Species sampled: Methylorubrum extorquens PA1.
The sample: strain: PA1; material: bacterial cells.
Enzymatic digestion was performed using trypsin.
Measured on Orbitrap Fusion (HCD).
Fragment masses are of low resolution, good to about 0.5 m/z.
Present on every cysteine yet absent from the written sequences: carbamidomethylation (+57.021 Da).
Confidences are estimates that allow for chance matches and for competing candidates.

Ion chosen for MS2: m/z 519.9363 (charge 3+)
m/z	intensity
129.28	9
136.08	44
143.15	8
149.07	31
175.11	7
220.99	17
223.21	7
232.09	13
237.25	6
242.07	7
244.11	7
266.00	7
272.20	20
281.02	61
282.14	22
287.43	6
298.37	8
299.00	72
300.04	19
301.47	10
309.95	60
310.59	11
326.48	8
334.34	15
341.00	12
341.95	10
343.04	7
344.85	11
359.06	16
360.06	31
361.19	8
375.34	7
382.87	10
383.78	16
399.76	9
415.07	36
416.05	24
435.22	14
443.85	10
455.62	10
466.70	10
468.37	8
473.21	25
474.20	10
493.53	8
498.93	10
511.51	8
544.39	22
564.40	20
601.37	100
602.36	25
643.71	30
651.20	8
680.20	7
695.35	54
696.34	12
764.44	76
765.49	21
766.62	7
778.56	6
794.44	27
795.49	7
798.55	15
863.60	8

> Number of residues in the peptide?
Number of residues: 14.

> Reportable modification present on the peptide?
No, nothing to report.

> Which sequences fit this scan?
VAQHQMVYGALQGR
Est. probability: 99%

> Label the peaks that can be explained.
y1 175.11, y2 232.09, y3 360.06, y4 473.21, y4++ 237.25, y5 544.39, y6 601.37, y7 764.44, y7++ 382.87, y8 863.60, b5 564.40, b6 695.35, b7 794.44, b9-H2O++ 498.93, a2 143.15, immonium Y 136.08, y3 M+1 361.19, y4 M+1 474.20, y6 M+1 602.36, b6 M+1 696.34, y7 M+1 765.49, b7 M+1 795.49